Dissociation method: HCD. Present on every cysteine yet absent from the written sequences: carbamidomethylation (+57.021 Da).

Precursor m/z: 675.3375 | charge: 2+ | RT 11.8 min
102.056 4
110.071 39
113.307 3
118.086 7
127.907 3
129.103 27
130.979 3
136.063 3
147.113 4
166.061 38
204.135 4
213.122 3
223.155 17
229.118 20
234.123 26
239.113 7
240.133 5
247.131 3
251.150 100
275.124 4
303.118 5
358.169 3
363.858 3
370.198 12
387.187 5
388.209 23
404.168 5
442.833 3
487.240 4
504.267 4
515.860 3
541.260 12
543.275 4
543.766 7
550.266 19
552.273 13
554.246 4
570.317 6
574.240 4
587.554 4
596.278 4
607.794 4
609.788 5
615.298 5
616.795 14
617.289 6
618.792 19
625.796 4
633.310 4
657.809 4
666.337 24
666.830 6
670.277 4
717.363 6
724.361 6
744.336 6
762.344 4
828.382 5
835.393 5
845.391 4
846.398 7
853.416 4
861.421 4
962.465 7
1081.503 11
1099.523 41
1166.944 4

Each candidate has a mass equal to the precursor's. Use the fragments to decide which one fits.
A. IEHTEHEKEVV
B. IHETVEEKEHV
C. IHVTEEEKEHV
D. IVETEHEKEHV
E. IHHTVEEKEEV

Answer: E

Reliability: 0.99
Peak assignments:
118.086 y1 +V
247.131 y2 +E
504.267 y4 +KE
633.310 y5 +E
762.344 y6 +E
861.421 y7 +V
962.465 y8 +T
1099.523 y9 +H
550.266 y9++
618.792 y10++ +H
251.150 b2 +IH
388.209 b3 +H
717.363 b6 +TVE
846.398 b7 +E
552.273 b9++ +KE
616.795 b10++ +E
229.118 y2-H2O
487.240 y4-NH3
615.298 y5-H2O
744.336 y6-H2O
1081.503 y9-H2O
541.260 y9-H2O++
609.788 y10-H2O++
370.198 b3-H2O
570.317 b5-H2O
543.275 b9-H2O++
543.766 b9-NH3++
607.794 b10-H2O++
223.155 a2
666.337 precursor-H2O++
666.830 precursor-NH3++
239.113 HT internal
275.124 HH internal
387.187 EEK internal
102.056 Imm-E
110.071 Imm-H